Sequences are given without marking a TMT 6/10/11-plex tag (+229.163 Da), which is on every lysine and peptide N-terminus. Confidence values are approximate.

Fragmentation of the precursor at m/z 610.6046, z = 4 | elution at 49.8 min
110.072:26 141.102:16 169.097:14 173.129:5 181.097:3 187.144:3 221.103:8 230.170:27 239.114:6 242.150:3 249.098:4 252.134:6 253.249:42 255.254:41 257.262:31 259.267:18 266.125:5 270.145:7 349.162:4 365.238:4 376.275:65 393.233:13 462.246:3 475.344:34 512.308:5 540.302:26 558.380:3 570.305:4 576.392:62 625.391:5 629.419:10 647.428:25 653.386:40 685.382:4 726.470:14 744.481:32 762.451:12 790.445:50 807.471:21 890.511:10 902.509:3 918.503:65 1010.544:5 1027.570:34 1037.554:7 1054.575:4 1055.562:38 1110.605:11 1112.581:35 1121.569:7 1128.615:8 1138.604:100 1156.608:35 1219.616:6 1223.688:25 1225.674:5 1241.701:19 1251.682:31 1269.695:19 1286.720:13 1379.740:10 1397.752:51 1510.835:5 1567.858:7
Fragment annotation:
y1 +K 376.275
y2 +V 475.344
y3 +T 576.392
y4 +A 647.428
y5 +P 744.481
b1 +Y 393.233
b2 +F 540.302
b3 +L 653.386
b4 +H 790.445
b5 +Q 918.503
b6 +H 1055.562
b7 +T 1156.608
b8 +I 1269.695
b9 +Q 1397.752
b10 +L 1510.835
b11 +G 1567.858
y3-H2O 558.380
y4-H2O 629.419
y5-H2O 726.470
b6-H2O 1037.554
b7-H2O 1138.604
b8-H2O 1251.682
b9-H2O 1379.740
a1 365.238
a2 512.308
a3 625.391
a4 762.451
a5 890.511
a6 1027.570
a7 1128.615
a8 1241.701
internal PA-CO 141.102
internal PA 169.097
internal HT-H2O 221.103
internal HT 239.114
internal IQ 242.150
internal PAT-H2O 252.134
internal HQ 266.125
internal PAT 270.145
immonium H 110.072
cleaved tag 230.170
ID: YFLHQHTIQLGQPATVK
Probability correct: 0.99
Modifications: only the fixed ones; Chemical formula: C108[13C]8H181N27[15N]2O28; Theoretical neutral mass: 2438.3840 Da; Error: +2.2 ppm; Share of listed intensity explained: 76%; Bond coverage: 16 of 16; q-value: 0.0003; Protein: Proteasome subunit beta (KIW84_050865, A0A9D4WIJ8); Position in protein: 74-90; Species: Pisum sativum; Order not shown by the fragments: none

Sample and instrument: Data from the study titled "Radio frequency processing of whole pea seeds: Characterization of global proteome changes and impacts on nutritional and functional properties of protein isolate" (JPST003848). The biological material was derived from Lathyrus oleraceus subsp. oleraceus. The sample: material: seed protein isolate. Peptides were produced with trypsin as the protease. Recorded on Q Exactive.